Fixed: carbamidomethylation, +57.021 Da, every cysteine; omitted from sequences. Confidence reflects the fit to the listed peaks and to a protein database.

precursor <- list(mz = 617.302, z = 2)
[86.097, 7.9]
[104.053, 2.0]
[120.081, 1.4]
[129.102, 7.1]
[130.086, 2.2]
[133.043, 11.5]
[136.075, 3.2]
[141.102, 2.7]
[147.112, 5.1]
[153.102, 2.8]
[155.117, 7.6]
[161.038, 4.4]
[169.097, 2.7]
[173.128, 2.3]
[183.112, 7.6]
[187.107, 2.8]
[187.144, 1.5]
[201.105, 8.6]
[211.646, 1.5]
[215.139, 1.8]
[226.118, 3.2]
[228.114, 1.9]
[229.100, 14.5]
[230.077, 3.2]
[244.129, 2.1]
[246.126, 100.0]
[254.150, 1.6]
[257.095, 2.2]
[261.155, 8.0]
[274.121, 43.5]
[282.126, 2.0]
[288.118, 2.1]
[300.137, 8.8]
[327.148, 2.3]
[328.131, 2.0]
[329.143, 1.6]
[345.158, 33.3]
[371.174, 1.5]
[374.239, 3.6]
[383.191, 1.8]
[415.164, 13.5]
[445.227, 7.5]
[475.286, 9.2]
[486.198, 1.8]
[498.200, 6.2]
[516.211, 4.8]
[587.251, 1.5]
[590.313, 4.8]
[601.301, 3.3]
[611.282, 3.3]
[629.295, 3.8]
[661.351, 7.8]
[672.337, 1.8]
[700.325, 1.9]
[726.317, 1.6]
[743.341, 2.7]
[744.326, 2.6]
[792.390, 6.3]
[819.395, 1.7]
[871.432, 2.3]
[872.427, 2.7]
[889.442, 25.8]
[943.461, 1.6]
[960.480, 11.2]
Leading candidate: CLAPMADTLNK
Conf.: 99%
PTMs: only the fixed ones
Share of listed intensity explained: 82%
Bond coverage: 9 of 10
Measured neutral mass: 1232.589 Da
Termini: one end was not made by the enzyme
Residues the ladder does not order: C1-L2
Assigned peaks: 246.126 -> a2 | 274.121 -> b2 | 345.158 -> b3 | 889.442 -> y8 | 229.100 -> int(PM) | 415.164 -> int(PMAD) | 133.043 -> a1 | 960.480 -> y9 | 475.286 -> y4 | 300.137 -> int(APM) | 201.105 -> int(PM-CO) | 261.155 -> y2 | 86.097 -> immonium L/I | 661.351 -> y6 | 445.227 -> y8 2+ | 129.102 -> y1-H2O | 792.390 -> y7 | 147.112 -> y1 | 516.211 -> int(PMADT) | 590.313 -> y5 | 629.295 -> int(PMADTL) | 374.239 -> y3 | 169.097 -> int(AP) | 141.102 -> int(AP-CO) | 327.148 -> b3-H2O | 871.432 -> y8-H2O | 130.086 -> y1-NH3 | 288.118 -> int(ADT) | 244.129 -> y2-NH3 | 104.053 -> immonium M | 215.139 -> int(TL) | 943.461 -> y9-NH3 | 187.144 -> int(TL-CO) | 371.174 -> int(APMA)

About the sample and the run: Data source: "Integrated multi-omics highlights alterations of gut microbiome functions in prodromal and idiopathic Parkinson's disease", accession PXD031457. The sample: organism: human gut metagenome; material: feces. Protease: trypsin. The mass spectrometer was Q Exactive HF.